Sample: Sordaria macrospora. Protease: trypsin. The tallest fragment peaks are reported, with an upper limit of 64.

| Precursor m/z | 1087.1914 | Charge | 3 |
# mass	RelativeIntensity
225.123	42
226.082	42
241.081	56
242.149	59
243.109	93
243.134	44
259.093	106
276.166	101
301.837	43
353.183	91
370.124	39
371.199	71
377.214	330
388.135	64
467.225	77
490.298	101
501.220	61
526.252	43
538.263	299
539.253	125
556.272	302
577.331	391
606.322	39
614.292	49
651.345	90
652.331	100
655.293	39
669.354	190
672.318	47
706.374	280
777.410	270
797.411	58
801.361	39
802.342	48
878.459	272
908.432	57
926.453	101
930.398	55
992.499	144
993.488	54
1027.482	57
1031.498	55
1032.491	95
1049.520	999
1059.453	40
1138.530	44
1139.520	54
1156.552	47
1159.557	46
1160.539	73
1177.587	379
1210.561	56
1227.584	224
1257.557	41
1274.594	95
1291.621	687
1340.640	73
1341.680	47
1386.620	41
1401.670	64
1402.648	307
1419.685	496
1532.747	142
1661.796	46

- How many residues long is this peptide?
  The peptide has 29 residues.

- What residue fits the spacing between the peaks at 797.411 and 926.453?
  That is a gap of 129.042, so it matches glutamate (E) (residue mass 129.043).

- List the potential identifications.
  ELQNAIQETEALEEEIQNQGNTAESLTTR (confidence 99%)

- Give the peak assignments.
  276.166 y2 +TR; 377.214 y3 +T; 490.298 y4 +L; 577.331 y5 +S; 706.374 y6 +E; 777.410 y7 +A; 878.459 y8 +T; 992.499 y9 +N; 1049.520 y10 +G; 1177.587 y11 +Q; 1291.621 y12 +N; 1419.685 y13 +Q; 1661.796 y15 +EI; 243.134 b2 +EL; 556.272 b5 +QNA; 669.354 b6 +I; 797.411 b7 +Q; 926.453 b8 +E; 1156.552 b10 +TE; 1227.584 b11 +A; 1031.498 y10-H2O; 1032.491 y10-NH3; 1159.557 y11-H2O; 1160.539 y11-NH3; 1274.594 y12-NH3; 1401.670 y13-H2O; 1402.648 y13-NH3; 225.123 b2-H2O; 353.183 b3-H2O; 467.225 b4-H2O; 538.263 b5-H2O; 651.345 b6-H2O; 652.331 b6-NH3; 1138.530 b10-H2O; 1139.520 b10-NH3; 1210.561 b11-NH3; 241.081 internal-EE-H2O; 242.149 internal-LQ; 243.109 internal-QN; 259.093 internal-EE; 370.124 internal-EEE-H2O; 388.135 internal-EEE; 501.220 internal-LEEE

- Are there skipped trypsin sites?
  Zero missed sites.

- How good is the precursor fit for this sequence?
  The calculated m/z is 1087.1902, so the error is +1.1 ppm.

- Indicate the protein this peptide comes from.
  Structural maintenance of chromosomes protein 4 (SMACR_05932, A0A8S8ZGP3), residues 1164 to 1192.